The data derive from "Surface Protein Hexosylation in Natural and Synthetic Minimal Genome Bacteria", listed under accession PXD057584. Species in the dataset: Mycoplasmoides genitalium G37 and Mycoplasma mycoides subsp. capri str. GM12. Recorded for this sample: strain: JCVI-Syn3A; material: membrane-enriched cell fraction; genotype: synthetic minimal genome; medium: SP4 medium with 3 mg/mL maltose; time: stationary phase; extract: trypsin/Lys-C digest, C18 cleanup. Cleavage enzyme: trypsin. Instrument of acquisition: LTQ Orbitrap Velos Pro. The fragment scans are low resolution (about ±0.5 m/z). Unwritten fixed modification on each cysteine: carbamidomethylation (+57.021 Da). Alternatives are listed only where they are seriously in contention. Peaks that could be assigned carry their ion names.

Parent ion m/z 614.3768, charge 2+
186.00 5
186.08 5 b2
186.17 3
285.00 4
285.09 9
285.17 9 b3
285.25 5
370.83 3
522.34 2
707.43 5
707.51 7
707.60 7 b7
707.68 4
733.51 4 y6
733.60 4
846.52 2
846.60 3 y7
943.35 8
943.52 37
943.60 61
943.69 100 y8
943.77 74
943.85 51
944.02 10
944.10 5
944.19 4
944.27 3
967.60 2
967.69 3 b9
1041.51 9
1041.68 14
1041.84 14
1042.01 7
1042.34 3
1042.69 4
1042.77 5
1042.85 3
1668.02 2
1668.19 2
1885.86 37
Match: ANVPIIVFINK
ID confidence: 85%
Alternatives: none close
Modifications: none | Chemical formula: C59H98N14O14 | Calculated mass: 1226.7387 Da | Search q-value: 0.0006 | Order not shown by the fragments: A1-N2, I6-V7, F8-I9, N10-K11